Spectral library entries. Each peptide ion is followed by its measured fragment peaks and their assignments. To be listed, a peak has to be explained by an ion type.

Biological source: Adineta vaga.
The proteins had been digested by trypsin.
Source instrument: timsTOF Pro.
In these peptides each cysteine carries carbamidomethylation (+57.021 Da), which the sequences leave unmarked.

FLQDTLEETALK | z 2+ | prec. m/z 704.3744
233.166 467 <a2>
261.160 160 <b2>
331.238 136 <y3>
371.206 118 <b3-H2O>
432.285 266 <y4>
458.227 155 <internal-LQDT>
504.243 205 <b4>
561.327 573 <y5>
565.292 647 <y10-H2O^2+>
574.296 493 <y10^2+>
588.263 209 <b5-NH3>
605.297 87 <b5>
621.836 126 <y11-H2O^2+>
630.838 117 <y11^2+>
672.355 144 <y6-H2O>
690.367 887 <y6>
803.453 668 <y7>
886.479 97 <y8-H2O>
904.498 733 <y8>
1019.529 999 <y9>
1147.583 887 <y10>
Estimated confidence: almost certain

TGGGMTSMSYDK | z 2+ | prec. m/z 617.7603
255.106 36 <b4-H2O>
262.139 186 <y2>
273.122 64 <b4>
386.150 80 <b5-H2O>
404.159 138 <b5>
425.207 146 <y3>
487.199 40 <b6-H2O>
497.170 35 <internal-MSYD>
505.206 43 <b6>
512.235 353 <y4>
529.724 38 <y10-H2O^2+>
558.232 94 <y11-H2O^2+>
558.730 112 <y11-NH3^2+>
567.236 38 <y11^2+>
608.755 139 <precursor-H2O^2+>
643.280 164 <y5>
712.291 37 <y6-H2O>
730.311 688 <y6>
792.308 43 <b9-H2O>
813.348 48 <y7-H2O>
831.356 999 <y7>
955.372 52 <b10-H2O>
962.396 297 <y8>
1019.422 317 <y9>
1058.419 39 <y10-H2O>
1076.438 520 <y10>
1133.457 183 <y11>
Estimated confidence: almost certain

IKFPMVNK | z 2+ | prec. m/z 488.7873
244.125 44 <y2-NH3>
261.157 112 <y2>
276.169 38 <internal-KF>
328.170 76 <internal-PMV>
360.223 71 <y3>
371.244 42 <b3-H2O>
376.170 112 <internal-FPM>
389.256 116 <b3>
423.731 44 <y7-NH3^2+>
432.244 119 <y7^2+>
442.210 56 <internal-PMVN>
475.239 117 <internal-FPMV>
491.268 58 <y4>
571.289 46 <y5-NH3>
588.318 999 <y5>
718.358 101 <y6-NH3>
735.386 715 <y6>
863.473 102 <y7>
Estimated confidence: almost certain